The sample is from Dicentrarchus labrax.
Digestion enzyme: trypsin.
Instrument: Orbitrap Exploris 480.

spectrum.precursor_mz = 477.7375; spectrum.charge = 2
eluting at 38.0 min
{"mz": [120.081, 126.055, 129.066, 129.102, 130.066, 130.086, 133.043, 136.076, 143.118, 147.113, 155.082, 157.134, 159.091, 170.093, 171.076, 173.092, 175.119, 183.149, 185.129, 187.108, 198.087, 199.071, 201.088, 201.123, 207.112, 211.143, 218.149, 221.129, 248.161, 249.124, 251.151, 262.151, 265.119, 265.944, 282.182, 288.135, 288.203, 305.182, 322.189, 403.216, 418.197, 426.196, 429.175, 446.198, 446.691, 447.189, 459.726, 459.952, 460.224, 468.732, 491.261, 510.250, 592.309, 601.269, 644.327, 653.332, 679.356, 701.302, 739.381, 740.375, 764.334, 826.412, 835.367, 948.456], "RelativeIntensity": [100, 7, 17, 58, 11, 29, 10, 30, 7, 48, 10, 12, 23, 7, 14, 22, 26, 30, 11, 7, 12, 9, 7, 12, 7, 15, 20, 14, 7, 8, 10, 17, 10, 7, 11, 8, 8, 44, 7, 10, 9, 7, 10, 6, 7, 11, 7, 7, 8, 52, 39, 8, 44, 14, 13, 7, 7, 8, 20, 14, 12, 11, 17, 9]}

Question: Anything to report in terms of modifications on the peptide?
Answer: None to report.

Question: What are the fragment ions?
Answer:
- immonium F, 120.081
- y1-H2O, 129.102
- precursor-H2O^2+, 468.732
- y1, 147.113
- y3, 305.182
- y5, 592.309
- y4, 491.261
- y1-NH3, 130.086
- immonium W, 159.091
- y2, 218.149
- y6, 739.381
- int. FT-CO, 221.129
- b2-H2O, 198.087
- y2-NH3, 201.123
- b4-NH3, 447.189
- y7, 826.412
- b2-NH3, 199.071
- int. FT, 249.124
- int. TW, 288.135

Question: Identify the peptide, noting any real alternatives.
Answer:
1) QSFTWSAK (prob. 99%)
Looks chimeric with: AEPLALAYSHDSR [z=3] - y1 175.119, b2 201.088, y2 262.151, y5 601.269, y6 764.334, y7 835.367, y8 948.456